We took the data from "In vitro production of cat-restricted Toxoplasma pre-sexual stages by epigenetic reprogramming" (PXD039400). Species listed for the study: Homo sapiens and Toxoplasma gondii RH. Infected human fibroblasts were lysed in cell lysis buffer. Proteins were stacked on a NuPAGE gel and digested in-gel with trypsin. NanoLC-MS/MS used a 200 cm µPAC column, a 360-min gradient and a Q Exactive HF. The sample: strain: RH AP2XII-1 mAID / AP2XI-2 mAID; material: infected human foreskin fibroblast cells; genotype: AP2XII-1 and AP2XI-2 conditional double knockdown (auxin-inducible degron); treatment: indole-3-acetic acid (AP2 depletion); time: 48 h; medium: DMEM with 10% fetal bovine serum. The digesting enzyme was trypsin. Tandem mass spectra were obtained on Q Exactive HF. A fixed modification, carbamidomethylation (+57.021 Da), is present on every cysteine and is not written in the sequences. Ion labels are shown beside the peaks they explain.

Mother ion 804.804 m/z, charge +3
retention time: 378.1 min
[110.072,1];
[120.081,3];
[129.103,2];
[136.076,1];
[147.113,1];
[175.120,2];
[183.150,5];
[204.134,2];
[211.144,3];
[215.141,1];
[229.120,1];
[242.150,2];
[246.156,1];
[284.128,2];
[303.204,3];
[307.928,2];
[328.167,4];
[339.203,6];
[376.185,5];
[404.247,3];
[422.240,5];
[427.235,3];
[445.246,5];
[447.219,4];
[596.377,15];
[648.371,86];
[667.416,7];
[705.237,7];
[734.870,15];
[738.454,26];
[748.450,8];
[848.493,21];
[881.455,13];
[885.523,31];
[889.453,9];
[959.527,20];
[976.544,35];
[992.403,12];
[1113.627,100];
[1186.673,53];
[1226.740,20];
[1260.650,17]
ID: not identified
Neutral mass: 2411.390 Da